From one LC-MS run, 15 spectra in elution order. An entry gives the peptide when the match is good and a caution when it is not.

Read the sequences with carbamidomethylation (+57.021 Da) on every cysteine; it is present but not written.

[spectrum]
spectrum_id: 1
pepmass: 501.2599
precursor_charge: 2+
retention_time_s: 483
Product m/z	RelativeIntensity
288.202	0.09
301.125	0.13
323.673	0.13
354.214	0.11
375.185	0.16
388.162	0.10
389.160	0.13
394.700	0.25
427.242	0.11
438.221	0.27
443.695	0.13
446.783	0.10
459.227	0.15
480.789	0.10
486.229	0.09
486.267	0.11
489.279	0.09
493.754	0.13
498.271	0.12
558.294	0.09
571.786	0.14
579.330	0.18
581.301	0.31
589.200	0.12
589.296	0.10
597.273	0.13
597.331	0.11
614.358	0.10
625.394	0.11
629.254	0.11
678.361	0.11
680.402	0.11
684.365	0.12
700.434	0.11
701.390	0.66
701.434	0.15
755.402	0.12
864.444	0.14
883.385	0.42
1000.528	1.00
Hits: unknown

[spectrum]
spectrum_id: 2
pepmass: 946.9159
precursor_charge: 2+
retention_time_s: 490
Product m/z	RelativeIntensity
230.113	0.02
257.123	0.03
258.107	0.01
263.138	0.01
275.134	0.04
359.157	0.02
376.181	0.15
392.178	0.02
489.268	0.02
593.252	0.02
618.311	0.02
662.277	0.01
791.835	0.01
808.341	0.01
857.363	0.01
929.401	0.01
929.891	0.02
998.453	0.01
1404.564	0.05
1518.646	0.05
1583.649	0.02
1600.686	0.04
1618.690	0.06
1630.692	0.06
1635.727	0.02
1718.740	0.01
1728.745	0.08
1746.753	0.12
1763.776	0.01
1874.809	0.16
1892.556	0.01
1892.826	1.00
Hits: no peptide assigned

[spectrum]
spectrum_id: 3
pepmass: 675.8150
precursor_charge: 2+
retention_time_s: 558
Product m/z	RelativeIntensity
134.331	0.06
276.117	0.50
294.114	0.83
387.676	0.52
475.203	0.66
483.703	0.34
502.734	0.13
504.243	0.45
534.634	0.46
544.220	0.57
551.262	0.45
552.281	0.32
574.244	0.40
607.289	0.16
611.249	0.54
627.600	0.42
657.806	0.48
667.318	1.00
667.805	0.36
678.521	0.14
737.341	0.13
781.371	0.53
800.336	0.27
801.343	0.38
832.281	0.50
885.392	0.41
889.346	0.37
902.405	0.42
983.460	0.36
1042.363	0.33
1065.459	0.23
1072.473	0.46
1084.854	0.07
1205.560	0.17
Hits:
* SNLCLMGAGTGNR, 0.45
Ions assigned: b4 (475.203) | y5 (504.243)

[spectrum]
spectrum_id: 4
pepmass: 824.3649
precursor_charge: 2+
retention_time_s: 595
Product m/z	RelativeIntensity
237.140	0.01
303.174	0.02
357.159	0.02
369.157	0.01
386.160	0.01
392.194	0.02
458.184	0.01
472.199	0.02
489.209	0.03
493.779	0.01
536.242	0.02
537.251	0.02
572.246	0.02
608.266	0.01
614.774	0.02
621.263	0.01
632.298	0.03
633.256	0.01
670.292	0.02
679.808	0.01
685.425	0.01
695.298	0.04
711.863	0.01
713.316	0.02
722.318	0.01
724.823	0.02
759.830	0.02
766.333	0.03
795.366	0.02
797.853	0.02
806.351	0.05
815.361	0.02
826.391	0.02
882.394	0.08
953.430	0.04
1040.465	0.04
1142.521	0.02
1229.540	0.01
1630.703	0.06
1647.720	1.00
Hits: unknown

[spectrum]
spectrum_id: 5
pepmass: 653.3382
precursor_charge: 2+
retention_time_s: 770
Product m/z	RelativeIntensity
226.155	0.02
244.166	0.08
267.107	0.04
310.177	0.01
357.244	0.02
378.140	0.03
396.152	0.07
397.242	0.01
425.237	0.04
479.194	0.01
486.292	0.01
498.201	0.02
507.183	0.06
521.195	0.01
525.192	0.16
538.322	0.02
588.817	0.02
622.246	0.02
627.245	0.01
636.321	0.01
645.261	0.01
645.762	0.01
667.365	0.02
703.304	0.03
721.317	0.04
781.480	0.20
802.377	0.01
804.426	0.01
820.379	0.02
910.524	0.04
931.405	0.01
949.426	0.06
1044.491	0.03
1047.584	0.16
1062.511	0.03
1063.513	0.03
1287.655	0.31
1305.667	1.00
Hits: no confident match

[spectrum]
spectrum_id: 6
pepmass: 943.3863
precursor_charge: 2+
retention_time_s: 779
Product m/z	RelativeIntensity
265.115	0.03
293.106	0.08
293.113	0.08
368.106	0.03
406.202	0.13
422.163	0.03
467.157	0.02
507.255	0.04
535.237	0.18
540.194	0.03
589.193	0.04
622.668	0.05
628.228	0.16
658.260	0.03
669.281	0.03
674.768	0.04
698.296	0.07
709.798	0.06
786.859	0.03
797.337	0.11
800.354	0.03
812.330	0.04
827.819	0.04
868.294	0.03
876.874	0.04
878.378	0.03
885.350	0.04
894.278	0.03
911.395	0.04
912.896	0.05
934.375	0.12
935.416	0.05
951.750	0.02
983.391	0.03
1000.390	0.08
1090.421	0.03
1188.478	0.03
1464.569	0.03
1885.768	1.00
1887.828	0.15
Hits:
* TPADWIDSDACM[Oxidation]ICSK, 0.55
Ions assigned: y4 (507.255) | y11++ (658.260) | y7 (885.350) | prec-CH4SO++ (911.395) | prec-H2O++ (934.375) | y8 (1000.390) | prec (1885.768)

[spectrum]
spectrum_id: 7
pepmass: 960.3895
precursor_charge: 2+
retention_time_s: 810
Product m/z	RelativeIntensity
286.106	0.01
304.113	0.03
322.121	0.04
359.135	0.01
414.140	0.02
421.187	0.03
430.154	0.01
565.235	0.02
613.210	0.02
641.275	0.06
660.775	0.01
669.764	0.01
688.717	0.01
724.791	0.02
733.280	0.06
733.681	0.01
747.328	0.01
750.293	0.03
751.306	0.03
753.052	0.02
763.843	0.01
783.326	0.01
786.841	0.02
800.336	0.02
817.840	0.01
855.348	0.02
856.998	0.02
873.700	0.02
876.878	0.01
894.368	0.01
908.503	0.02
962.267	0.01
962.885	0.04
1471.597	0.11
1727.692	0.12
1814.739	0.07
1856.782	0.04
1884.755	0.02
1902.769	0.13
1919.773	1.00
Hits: no reliable match

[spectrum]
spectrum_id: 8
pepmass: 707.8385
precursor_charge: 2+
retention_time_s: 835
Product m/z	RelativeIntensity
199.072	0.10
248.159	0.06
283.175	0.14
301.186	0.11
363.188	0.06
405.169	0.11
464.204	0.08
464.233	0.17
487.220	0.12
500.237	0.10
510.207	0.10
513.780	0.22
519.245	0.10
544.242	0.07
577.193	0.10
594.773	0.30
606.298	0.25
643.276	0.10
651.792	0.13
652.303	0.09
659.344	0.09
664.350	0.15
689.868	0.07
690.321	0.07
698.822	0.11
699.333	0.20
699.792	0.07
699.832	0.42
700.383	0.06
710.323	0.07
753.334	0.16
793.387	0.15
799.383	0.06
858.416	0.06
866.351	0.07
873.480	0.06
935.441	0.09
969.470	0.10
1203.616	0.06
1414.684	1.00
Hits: unknown

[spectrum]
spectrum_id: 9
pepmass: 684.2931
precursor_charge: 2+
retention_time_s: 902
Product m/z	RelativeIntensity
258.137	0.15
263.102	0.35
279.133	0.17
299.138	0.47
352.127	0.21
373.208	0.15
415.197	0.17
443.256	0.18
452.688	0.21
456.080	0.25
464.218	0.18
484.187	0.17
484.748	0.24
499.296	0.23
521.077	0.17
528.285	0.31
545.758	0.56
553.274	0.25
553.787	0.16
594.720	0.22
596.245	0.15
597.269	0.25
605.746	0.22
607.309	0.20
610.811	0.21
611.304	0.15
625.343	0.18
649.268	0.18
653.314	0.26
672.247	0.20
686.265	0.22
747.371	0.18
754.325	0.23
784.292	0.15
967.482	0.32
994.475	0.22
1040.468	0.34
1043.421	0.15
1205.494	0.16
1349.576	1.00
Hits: none found

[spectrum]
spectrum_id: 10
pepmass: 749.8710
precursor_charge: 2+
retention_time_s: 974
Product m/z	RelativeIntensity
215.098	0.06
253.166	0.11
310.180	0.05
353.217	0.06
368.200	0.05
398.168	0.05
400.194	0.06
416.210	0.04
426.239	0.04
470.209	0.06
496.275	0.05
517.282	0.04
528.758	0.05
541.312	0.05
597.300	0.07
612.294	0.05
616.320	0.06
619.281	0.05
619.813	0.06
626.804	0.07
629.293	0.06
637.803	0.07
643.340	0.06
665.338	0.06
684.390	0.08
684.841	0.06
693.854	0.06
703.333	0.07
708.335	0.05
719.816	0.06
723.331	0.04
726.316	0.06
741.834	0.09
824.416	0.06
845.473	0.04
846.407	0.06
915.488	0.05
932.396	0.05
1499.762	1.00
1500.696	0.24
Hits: unknown

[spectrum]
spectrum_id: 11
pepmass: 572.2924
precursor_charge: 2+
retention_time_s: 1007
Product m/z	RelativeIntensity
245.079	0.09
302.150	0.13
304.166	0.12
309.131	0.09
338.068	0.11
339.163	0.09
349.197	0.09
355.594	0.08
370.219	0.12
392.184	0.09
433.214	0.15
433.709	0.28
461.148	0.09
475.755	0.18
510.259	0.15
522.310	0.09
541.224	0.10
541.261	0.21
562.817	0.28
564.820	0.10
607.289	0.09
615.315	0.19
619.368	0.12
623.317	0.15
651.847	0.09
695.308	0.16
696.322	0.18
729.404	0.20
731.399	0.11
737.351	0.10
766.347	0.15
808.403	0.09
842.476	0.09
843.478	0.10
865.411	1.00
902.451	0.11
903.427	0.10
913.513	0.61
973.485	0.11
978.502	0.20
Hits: no peptide assigned

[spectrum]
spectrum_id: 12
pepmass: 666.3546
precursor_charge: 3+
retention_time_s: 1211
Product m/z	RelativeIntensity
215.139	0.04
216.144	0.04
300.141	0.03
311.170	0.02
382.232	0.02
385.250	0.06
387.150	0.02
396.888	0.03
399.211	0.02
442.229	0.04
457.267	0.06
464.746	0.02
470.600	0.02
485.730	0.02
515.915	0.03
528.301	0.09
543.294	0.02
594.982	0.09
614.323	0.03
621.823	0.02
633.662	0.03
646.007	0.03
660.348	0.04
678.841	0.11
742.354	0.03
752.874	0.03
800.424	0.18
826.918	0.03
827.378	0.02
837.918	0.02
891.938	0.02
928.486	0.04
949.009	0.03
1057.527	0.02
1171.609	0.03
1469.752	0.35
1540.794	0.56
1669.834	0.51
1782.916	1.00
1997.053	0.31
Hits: no peptide assigned

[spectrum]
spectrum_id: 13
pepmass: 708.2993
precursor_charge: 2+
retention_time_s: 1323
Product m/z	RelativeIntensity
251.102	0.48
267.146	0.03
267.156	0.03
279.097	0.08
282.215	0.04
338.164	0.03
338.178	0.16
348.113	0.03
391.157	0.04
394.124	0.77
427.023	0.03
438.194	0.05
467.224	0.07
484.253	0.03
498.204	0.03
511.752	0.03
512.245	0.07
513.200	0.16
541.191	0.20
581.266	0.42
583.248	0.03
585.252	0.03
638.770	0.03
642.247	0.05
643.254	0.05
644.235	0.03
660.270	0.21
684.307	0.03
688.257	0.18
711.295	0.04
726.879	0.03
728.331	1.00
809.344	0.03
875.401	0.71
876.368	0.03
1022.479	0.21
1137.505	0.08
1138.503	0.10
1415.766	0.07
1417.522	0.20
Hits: none found

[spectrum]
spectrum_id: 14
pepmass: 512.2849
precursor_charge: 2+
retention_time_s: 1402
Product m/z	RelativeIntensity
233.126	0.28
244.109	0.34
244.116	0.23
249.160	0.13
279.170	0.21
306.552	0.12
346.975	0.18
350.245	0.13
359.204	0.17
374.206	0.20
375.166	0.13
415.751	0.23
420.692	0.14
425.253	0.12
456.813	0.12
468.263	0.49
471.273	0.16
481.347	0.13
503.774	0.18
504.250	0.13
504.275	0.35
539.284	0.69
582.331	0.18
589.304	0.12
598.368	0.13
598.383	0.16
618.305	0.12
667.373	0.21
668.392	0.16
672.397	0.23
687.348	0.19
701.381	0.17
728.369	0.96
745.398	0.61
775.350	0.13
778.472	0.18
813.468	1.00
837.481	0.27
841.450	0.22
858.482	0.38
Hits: no reliable match

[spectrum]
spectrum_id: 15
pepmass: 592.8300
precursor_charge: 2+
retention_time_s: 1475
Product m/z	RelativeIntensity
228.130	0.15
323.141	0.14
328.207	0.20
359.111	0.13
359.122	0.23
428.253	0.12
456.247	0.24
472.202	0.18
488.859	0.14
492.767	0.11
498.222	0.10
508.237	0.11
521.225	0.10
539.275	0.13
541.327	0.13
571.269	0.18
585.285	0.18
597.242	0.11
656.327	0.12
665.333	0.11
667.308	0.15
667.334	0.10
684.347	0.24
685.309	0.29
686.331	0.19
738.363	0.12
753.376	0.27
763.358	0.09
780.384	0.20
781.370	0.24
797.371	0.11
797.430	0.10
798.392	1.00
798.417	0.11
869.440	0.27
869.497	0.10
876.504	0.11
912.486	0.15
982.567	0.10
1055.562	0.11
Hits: none found

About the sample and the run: Sample source (organism): Saccharomyces cerevisiae. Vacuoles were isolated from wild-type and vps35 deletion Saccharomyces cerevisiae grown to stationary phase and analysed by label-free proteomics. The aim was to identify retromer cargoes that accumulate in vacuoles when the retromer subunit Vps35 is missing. Experimental condition: strain: BY4741; material: isolated vacuoles; genotype: wild type; time: stationary phase. Protease: trypsin. Instrument: timsTOF Pro.